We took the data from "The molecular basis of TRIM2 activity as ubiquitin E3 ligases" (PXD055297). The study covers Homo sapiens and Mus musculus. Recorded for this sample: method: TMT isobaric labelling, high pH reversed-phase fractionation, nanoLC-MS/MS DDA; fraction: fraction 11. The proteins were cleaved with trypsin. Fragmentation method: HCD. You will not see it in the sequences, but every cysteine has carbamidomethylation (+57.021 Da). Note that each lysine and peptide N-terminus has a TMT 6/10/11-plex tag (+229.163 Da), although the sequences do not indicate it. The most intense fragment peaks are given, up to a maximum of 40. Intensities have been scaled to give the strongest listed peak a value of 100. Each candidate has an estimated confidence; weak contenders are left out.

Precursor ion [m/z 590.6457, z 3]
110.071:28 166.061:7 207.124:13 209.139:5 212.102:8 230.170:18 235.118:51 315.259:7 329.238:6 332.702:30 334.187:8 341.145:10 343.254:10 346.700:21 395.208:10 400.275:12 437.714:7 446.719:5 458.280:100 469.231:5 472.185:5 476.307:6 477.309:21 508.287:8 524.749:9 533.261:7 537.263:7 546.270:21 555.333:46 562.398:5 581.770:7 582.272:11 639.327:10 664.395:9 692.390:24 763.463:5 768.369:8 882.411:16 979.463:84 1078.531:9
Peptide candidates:
* IDPHVPNEMLYGR	99%
Modifications: only the fixed ones
Molecular formula: C76[13C]4H125N20[15N]O22S
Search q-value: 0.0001
Precursor neutral mass: 1768.915 Da
Fragment annotation:
mz,ion
508.287,y4
639.327,y5 +M
768.369,y6 +E
882.411,y7 +N
979.463,y8 +P
1078.531,y9 +V
343.254,b1 +I
458.280,b2 +D
555.333,b3 +P
692.390,b4 +H
346.700,b4^2
315.259,a1
664.395,a4
207.124,internal-PH-CO
212.102,internal-PN
235.118,internal-PH
334.187,internal-PHV
341.145,internal-PNE
472.185,internal-PNEM
110.071,Imm-H
230.170,whole tag